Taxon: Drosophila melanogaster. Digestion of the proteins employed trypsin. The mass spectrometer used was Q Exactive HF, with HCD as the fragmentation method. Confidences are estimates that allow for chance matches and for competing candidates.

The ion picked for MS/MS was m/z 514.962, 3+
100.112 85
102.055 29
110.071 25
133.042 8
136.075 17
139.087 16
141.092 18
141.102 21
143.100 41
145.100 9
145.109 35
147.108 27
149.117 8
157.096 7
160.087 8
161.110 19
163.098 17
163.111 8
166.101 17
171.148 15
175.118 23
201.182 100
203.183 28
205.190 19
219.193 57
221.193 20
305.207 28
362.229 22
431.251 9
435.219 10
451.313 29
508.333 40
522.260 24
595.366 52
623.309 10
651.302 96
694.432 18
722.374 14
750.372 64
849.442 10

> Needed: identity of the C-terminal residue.
K (lysine).

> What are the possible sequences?
(+304.21)-GC(+57.02)EVVVSGK(+304.21) (firm)

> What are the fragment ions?
651.30 b3
750.37 b4
595.37 y3
508.33 y2
451.31 y1
102.06 Imm-E
305.21 intact tag
522.26 b2
362.23 b1
694.43 y4
722.37 a4
623.31 a3
849.44 b5
133.04 Imm-C(cam)